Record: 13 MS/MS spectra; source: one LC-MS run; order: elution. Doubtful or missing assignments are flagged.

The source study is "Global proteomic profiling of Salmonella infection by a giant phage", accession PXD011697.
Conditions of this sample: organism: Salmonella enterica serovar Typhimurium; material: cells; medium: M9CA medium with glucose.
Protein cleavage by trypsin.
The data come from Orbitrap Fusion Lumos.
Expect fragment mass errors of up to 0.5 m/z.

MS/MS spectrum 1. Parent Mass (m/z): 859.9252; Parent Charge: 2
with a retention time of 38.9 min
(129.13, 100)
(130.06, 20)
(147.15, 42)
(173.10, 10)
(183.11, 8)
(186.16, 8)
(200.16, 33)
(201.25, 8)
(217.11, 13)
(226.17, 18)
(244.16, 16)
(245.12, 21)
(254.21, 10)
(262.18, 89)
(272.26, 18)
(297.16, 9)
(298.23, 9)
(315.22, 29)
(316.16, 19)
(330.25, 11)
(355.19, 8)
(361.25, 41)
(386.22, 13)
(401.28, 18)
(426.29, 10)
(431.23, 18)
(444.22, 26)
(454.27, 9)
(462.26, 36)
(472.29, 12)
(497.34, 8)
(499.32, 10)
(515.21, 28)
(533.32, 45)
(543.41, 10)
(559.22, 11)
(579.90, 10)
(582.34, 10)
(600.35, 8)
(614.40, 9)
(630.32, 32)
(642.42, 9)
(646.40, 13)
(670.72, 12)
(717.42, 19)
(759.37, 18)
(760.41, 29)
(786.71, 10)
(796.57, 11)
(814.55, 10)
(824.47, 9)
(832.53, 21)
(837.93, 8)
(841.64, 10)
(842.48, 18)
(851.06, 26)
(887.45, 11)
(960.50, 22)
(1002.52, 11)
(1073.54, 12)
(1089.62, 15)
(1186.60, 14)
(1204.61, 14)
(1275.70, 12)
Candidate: AKDEADEKDAIATVN[+0.9840]K
Chance of being right: 99%
Alternatives: -
Modifications: deamidation on N15; Intensity explained: 69%
Fragment annotation: 129.13 = y1-H2O, 147.15 = y1, 183.11 = b2-NH3, 200.16 = b2, 244.16 = y2-H2O, 245.12 = y2-NH3, 262.18 = y2, 297.16 = b3-H2O, 315.22 = b3, 361.25 = y3, 426.29 = b4-H2O, 444.22 = b4, 462.26 = y4, 497.34 = b5-H2O, 515.21 = b5, 533.32 = y5, 630.32 = b6, 646.40 = y6, 717.42 = y7, 759.37 = b7, 760.41 = y14^2+, 824.47 = y15^2+, 832.53 = y8, 851.06 = precursor-H2O^2+, 887.45 = b8, 960.50 = y9, 1002.52 = b9, 1073.54 = b10, 1089.62 = y10, 1186.60 = b11, 1204.61 = y11, 1275.70 = y12

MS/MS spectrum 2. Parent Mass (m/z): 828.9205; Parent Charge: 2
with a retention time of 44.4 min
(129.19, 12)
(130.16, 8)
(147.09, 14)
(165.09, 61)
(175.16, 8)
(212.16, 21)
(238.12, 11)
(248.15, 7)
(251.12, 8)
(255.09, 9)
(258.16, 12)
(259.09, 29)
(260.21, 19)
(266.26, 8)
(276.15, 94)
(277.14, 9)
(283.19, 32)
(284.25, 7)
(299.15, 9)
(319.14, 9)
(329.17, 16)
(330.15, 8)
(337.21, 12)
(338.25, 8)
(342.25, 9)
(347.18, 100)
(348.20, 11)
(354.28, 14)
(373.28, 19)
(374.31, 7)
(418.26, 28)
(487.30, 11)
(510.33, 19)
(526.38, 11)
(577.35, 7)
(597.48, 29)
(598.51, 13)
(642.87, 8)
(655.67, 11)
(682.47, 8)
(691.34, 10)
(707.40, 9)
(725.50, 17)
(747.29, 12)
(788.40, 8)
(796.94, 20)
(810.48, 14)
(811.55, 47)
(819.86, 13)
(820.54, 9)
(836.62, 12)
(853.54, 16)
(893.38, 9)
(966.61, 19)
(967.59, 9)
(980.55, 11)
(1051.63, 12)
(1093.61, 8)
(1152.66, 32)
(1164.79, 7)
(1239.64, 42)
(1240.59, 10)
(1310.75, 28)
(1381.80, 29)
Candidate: M[+15.9949]QAASGQ[+0.9840]LQQSHLLK
Chance of being right: 95%
Alternatives: -
Modifications: oxidation on M1 and deamidation on Q7; Intensity explained: 60%
Fragment annotation: 129.19 = y1-H2O, 147.09 = y1, 248.15 = a2, 258.16 = b2-H2O, 259.09 = b2-NH3, 260.21 = y2, 276.15 = b2, 319.14 = a3, 329.17 = b3-H2O, 347.18 = b3, 373.28 = y3, 418.26 = b4, 487.30 = b5-H2O, 510.33 = y4, 597.48 = y5, 598.51 = y5 isotope, 642.87 = b12^2+, 682.47 = y13-H2O^2+, 691.34 = b7, 707.40 = y6-H2O, 725.50 = y6, 819.86 = precursor-H2O^2+, 853.54 = y7, 966.61 = y8, 967.59 = y8 isotope, 1152.66 = y10, 1239.64 = y11, 1240.59 = y11 isotope, 1310.75 = y12, 1381.80 = y13

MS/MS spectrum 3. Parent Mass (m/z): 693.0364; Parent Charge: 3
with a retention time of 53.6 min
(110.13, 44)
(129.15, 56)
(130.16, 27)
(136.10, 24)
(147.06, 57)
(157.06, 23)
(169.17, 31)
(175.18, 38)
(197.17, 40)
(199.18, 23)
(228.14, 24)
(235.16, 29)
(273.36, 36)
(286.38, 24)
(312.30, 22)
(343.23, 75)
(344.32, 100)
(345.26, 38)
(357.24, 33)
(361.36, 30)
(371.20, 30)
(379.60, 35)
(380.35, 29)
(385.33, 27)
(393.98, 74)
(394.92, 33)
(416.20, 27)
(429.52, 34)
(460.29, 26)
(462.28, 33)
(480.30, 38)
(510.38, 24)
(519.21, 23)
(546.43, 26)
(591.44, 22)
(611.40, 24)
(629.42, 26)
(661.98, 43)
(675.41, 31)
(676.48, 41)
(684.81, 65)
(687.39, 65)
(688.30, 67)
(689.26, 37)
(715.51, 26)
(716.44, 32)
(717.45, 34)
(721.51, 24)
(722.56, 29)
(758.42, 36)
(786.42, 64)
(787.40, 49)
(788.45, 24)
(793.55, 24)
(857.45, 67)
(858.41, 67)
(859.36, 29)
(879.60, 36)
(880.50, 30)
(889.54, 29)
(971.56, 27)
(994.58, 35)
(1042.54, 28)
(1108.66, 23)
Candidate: [+42.0106]-RNM[+15.9949]INVALNNGTLQHPVK
Chance of being right: 85%
Alternatives: -
Modifications: acetylation on the N-terminus and oxidation on M3; Intensity explained: 35%
Fragment annotation: 110.13 = imm H, 129.15 = y1-H2O, 147.06 = y1, 157.06 = b2^2+, 199.18 = b1, 228.14 = y2-H2O, 343.23 = y3, 344.32 = b5^2+, 361.36 = y6^2+, 393.98 = b6^2+, 429.52 = b7^2+, 460.29 = b3, 462.28 = y4-H2O, 480.30 = y4, 721.51 = y6, 786.42 = b6, 857.45 = b7, 879.60 = y8

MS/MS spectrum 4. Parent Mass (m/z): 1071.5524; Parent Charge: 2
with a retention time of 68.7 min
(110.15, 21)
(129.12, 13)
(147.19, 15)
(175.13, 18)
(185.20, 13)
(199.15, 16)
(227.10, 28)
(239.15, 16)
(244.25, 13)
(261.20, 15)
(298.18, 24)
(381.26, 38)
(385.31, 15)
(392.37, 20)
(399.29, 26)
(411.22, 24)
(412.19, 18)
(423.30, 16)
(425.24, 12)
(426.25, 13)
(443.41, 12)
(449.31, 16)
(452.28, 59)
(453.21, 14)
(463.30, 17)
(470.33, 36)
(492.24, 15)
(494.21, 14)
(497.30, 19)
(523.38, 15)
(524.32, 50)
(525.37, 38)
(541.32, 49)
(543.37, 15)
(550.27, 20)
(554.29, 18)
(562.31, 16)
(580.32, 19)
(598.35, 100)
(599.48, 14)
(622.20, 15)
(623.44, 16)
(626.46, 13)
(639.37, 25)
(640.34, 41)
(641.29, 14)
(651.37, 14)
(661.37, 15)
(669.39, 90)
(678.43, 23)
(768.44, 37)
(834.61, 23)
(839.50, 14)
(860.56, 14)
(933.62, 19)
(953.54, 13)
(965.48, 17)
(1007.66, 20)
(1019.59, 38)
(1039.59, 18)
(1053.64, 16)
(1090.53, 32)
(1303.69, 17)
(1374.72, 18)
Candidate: [+26.0157]-SLATAAGAVAGGVAGQGVQSAMNK
Chance of being right: 90%
Alternatives: -
Modifications: an acetaldehyde adduct on the N-terminus; Intensity explained: 58%
Fragment annotation: 129.12 = y1-H2O, 147.19 = y1, 199.15 = a2, 227.10 = b2, 244.25 = y2-NH3, 261.20 = y2, 298.18 = b3, 381.26 = b4-H2O, 392.37 = y3, 399.29 = b4, 452.28 = b5-H2O, 453.21 = b5-H2O isotope, 463.30 = y4, 470.33 = b5, 523.38 = b6-H2O, 541.32 = b6, 550.27 = y5, 580.32 = b7-H2O, 598.35 = b7, 599.48 = b7 isotope, 651.37 = b8-H2O, 661.37 = y6-NH3, 669.39 = b8, 678.43 = y6, 768.44 = b9, 839.50 = b10, 953.54 = b12, 1019.59 = y10, 1090.53 = y11, 1303.69 = y14, 1374.72 = y15

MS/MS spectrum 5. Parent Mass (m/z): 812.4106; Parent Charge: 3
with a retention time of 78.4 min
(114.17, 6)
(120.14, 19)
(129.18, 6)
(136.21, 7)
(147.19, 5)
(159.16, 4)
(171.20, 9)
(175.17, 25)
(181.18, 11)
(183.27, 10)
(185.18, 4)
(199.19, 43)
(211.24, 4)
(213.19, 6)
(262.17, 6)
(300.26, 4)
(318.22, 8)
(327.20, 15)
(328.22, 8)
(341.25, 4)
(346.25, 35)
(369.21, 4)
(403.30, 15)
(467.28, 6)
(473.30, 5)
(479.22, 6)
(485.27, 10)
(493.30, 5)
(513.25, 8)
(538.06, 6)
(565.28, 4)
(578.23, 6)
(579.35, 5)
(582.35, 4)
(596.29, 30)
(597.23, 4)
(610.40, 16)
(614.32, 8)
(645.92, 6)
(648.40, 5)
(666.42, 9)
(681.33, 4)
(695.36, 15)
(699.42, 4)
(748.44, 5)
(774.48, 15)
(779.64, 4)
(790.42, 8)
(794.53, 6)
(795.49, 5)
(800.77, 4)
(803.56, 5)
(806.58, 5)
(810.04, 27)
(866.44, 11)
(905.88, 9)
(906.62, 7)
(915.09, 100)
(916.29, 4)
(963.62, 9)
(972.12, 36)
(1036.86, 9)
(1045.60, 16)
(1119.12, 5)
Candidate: [+42.0106]-VGFFNPIASEKEEGTRLDLDR
Chance of being right: 85%
Alternatives: -
Modifications: acetylation on the N-terminus; Intensity explained: 59%
Fragment annotation: 114.17 = a1, 120.14 = imm F, 171.20 = a2, 175.17 = y1, 181.18 = b2-H2O, 199.19 = b2, 318.22 = a3, 346.25 = b3, 403.30 = y3, 493.30 = b4, 610.40 = y16^3+, 666.42 = y11^2+, 681.33 = b12^2+, 774.48 = y13^2+ or b14^2+, 810.04 = y14^2+, 866.44 = y15^2+, 915.09 = y16^2+, 972.12 = y17^2+, 1036.86 = y18-H2O^2+, 1045.60 = y18^2+, 1119.12 = y19^2+

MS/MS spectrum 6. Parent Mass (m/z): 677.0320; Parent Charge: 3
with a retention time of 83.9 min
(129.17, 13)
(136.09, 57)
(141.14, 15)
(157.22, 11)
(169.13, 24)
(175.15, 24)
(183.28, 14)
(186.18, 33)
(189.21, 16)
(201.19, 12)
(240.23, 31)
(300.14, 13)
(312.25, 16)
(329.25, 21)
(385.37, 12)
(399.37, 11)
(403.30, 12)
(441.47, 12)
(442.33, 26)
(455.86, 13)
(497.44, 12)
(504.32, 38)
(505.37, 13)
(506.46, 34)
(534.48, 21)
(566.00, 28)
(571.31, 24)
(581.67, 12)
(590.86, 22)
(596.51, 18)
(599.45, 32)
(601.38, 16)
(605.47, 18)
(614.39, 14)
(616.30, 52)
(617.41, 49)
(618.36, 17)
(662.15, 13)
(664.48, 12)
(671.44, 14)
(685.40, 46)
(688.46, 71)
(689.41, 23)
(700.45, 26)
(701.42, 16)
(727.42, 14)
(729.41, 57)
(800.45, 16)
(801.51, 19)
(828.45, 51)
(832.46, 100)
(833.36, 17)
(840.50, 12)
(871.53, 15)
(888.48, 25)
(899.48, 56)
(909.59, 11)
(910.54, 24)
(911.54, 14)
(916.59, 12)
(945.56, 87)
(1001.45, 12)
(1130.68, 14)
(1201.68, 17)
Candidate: TRDNEIVAK[+57.0215]LFNELGPR
Chance of being right: 90%
Alternatives: -
Modifications: carbamidomethylation on K9; Intensity explained: 45%
Fragment annotation: 175.15 = y1, 240.23 = b2-H2O, 329.25 = y3, 441.47 = b8-H2O^2+, 442.33 = y4, 566.00 = y9^2+, 571.31 = y5, 599.45 = b10^2+, 601.38 = y10^2+, 616.30 = b5, 685.40 = y6, 729.41 = b6, 800.45 = a7, 828.45 = b7, 832.46 = y7, 833.36 = y7 isotope, 899.48 = b8, 945.56 = y8, 1130.68 = y9, 1201.68 = y10

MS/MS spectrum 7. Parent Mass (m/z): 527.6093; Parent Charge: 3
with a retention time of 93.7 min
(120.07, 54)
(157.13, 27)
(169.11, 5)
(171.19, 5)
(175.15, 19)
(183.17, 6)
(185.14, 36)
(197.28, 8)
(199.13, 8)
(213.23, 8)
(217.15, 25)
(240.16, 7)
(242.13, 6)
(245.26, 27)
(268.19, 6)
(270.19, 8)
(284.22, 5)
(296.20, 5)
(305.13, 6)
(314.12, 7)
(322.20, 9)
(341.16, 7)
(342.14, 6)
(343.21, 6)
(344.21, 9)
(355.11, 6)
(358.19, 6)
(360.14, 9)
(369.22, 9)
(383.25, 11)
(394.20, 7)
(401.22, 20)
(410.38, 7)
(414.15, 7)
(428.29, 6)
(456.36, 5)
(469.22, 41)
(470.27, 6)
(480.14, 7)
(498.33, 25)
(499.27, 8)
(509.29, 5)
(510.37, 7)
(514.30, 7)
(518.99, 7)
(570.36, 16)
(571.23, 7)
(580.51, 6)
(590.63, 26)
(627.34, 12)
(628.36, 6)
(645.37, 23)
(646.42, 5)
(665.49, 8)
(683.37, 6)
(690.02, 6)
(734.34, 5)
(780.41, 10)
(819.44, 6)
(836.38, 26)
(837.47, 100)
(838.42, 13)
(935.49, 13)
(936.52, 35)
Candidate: IATDPFVGN[-17.0265]LTFFR
Chance of being right: 75%
Alternatives: -
Fragment annotation: 120.07 = imm F, 157.13 = a2 or y1-H2O, 175.15 = y1, 185.14 = b2, 268.19 = b3-H2O, 322.20 = y2, 383.25 = b4-H2O, 401.22 = b4, 469.22 = y3, 498.33 = b5, 499.27 = b5 isotope, 570.36 = y4, 571.23 = y4 isotope, 627.34 = b6-H2O, 628.36 = b6-H2O isotope, 645.37 = b6, 646.42 = b6 isotope, 665.49 = y5-H2O, 683.37 = y5, 734.34 = y13^2+, 780.41 = y6, 819.44 = y7-H2O, 837.47 = y7, 838.42 = y7 isotope, 936.52 = y8

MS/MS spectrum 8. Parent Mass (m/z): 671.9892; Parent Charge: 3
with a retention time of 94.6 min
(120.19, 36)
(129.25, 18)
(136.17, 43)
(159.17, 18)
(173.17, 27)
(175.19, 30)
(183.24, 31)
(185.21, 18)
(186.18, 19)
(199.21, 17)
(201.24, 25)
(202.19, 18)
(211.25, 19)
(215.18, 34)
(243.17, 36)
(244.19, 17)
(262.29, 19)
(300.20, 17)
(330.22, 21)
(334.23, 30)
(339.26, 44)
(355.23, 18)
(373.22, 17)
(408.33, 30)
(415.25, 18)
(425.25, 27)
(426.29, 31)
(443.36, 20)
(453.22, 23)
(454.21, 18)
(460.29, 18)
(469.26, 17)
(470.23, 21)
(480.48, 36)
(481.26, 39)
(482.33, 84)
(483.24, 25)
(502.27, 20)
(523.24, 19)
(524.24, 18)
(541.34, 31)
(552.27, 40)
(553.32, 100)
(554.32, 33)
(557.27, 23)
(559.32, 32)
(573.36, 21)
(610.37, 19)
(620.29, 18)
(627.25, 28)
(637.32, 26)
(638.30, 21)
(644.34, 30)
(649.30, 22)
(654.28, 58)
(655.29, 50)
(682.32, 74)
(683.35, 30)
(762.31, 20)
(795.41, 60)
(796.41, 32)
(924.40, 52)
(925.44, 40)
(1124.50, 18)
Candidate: W[+31.9898]DFAPLQSLELEAGYSR
Chance of being right: 90%
Alternatives: -
Modifications: dioxidation on W1; Intensity explained: 50%
Fragment annotation: 120.19 = imm F, 136.17 = imm Y, 175.19 = y1, 262.29 = y2, 334.23 = b2, 425.25 = y3, 453.22 = a3, 480.48 = b8-H2O^2+, 481.26 = b3, 482.33 = y4, 483.24 = y4 isotope, 552.27 = b4, 553.32 = y5, 554.32 = y5 isotope, 610.37 = b10^2+, 627.25 = y11^2+, 649.30 = b5, 682.32 = y6, 683.35 = y6 isotope, 762.31 = b6, 795.41 = y7, 796.41 = y7 isotope, 924.40 = y8, 925.44 = y8 isotope, 1124.50 = y10

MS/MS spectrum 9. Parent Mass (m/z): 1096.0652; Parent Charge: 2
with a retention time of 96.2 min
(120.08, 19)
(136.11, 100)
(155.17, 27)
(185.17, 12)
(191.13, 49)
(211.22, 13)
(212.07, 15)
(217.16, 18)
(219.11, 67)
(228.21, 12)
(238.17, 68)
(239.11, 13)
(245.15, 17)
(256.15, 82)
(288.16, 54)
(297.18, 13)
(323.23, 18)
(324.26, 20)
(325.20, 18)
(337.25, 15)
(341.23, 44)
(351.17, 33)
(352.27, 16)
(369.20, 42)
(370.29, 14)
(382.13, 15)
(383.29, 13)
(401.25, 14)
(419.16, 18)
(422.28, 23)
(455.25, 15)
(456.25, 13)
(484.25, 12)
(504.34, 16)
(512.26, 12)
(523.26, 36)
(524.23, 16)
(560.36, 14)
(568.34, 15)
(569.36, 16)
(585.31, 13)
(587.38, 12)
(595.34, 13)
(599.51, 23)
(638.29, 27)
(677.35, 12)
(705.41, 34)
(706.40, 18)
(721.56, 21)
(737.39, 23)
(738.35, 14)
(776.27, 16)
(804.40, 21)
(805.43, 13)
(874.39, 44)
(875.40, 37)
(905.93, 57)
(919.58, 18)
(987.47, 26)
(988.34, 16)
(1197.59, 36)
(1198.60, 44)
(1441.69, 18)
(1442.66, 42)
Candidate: AFYPGTLPFPLLHVDTGW[+31.9898]K
Chance of being right: 85%
Alternatives: -
Modifications: dioxidation on W18; Intensity explained: 38%
Fragment annotation: 120.08 = imm F, 136.11 = imm Y, 191.13 = a2, 219.11 = b2, 382.13 = b3, 422.28 = y3, 523.26 = y4, 524.23 = y4 isotope, 599.51 = y10^2+, 638.29 = y5, 721.56 = y12^2+, 737.39 = y6, 738.35 = y6 isotope, 874.39 = y7, 905.93 = y16^2+, 987.47 = y8, 988.34 = y8 isotope, 1197.59 = y10, 1441.69 = y12

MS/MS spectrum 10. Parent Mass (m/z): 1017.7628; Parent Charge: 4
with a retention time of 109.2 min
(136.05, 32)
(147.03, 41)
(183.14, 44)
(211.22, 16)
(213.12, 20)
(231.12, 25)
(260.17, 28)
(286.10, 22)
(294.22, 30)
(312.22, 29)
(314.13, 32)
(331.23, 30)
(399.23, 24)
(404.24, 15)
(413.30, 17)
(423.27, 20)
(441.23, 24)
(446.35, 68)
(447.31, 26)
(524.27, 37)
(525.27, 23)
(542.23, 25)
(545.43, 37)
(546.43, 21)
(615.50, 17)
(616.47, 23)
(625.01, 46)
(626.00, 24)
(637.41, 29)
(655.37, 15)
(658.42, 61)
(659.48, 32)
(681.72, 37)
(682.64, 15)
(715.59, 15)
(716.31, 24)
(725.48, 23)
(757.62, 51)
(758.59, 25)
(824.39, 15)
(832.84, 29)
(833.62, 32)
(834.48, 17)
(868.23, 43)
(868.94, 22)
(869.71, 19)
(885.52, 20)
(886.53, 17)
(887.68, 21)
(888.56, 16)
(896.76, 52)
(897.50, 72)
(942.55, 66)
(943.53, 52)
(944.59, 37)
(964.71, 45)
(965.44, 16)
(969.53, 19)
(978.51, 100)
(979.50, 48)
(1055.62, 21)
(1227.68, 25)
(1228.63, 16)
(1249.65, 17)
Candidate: ISEETHHALTELSTN[+0.9840]AGYPITETLSGSGDLGQVLVDAIK
Chance of being right: 45%
Alternatives: -
Fragment annotation: 136.05 = imm Y, 147.03 = y1, 183.14 = b2-H2O, 260.17 = y2, 312.22 = b3-H2O, 331.23 = y3, 441.23 = b4-H2O, 446.35 = y4, 447.31 = y4 isotope, 542.23 = b5-H2O, 545.43 = y5, 625.01 = b11^2+, 658.42 = y6, 659.48 = y6 isotope, 681.72 = b12^2+, 757.62 = y7, 758.59 = y7 isotope, 832.84 = b15^2+, 885.52 = y8, 942.55 = y9, 978.51 = b18^2+, 1055.62 = y10, 1227.68 = y12, 1228.63 = y12 isotope

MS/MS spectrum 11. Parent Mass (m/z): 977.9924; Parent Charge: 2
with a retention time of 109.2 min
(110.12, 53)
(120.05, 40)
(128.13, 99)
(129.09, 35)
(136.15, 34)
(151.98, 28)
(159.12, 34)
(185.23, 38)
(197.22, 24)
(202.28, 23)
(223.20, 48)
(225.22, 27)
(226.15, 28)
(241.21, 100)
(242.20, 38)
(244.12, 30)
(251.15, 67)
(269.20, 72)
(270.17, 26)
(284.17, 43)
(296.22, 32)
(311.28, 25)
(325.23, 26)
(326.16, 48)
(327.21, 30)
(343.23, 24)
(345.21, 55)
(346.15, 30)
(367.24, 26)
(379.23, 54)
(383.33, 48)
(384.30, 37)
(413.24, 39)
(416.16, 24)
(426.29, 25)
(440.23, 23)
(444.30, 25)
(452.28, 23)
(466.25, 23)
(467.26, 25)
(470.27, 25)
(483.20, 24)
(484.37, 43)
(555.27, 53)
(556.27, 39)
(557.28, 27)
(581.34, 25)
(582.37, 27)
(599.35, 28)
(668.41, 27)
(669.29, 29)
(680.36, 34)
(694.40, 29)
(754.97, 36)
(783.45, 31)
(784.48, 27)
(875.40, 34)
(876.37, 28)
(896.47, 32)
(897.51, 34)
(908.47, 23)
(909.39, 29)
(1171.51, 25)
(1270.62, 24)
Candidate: [+42.0106]-LLNSEEM[+15.9949]ALLDIAASHVA
Chance of being right: 90%
Alternatives: -
Modifications: acetylation on the N-terminus and oxidation on M7; Intensity explained: 42%
Fragment annotation: 110.12 = imm H, 128.13 = a1, 241.21 = a2, 251.15 = b2-H2O, 269.20 = b2, 326.16 = y3, 383.33 = b3, 413.24 = y4, 452.28 = b4-H2O, 466.25 = y5-H2O, 467.26 = y5-NH3, 470.27 = b4, 484.37 = y5, 555.27 = y6, 581.34 = b5-H2O, 582.37 = b5-NH3, 599.35 = b5, 668.41 = y7, 783.45 = y8, 875.40 = b7, 896.47 = y9, 1270.62 = b11-NH3

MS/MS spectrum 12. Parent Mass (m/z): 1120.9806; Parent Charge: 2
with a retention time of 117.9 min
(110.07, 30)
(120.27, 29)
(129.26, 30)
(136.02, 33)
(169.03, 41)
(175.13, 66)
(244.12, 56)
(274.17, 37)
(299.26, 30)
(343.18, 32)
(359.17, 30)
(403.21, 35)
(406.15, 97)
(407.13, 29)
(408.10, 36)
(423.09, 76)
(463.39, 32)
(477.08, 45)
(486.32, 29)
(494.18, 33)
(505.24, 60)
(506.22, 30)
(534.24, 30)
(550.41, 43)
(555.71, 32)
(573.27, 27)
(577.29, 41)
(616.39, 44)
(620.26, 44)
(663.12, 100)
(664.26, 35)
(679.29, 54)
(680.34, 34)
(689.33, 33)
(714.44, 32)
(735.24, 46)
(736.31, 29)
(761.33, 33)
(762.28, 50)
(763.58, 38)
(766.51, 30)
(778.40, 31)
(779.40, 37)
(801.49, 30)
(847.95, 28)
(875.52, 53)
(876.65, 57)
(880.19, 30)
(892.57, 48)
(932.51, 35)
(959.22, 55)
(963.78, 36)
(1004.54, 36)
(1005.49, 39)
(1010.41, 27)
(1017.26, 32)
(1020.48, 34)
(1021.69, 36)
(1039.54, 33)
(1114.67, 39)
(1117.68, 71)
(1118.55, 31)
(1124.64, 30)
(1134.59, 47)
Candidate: not identified

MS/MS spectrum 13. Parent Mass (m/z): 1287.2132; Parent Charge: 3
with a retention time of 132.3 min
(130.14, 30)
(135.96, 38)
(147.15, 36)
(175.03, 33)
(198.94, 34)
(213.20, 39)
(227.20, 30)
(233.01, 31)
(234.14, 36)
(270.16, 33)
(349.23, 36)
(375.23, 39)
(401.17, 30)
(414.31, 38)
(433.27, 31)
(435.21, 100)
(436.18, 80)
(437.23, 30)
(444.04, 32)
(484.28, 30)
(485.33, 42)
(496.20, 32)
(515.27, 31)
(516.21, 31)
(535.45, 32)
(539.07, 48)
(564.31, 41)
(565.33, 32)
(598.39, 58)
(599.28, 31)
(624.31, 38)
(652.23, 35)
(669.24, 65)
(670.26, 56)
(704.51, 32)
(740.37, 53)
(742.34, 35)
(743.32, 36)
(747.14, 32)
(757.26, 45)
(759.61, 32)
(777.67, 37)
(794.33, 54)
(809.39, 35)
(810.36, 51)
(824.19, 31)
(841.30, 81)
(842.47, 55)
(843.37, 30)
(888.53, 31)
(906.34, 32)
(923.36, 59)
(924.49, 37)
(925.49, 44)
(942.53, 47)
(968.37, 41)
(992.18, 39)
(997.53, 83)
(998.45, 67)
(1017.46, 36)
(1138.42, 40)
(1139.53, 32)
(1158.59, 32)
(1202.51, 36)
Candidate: NQDNHSINSQN[+0.9840]GDGVGYTMAYEFDGFGVTAAYSNSK
Chance of being right: 25%
Alternatives: NQDNHSINSQNGDGVGYTMAYEFDGFGVTAAYSN[+0.9840]SK, probability 25%; N[+0.9840]QDNHSINSQNGDGVGYTMAYEFDGFGVTAAYSNSK, probability 15%; NQ[+0.9840]DNHSINSQNGDGVGYTMAYEFDGFGVTAAYSNSK, probability 5%
These differ only in where the modification sits.
Fragment annotation, assuming the first: 130.14 = y1-NH3, 135.96 = imm Y, 147.15 = y1, 234.14 = y2, 435.21 = y4, 598.39 = y5, 669.24 = y6, 740.37 = y7, 809.39 = b7, 841.30 = y8, 842.47 = y8 isotope, 923.36 = b8, 924.49 = b8 isotope, 997.53 = y10, 998.45 = y10 isotope, 1017.46 = b19^2+, 1138.42 = b10, 1139.53 = b10 isotope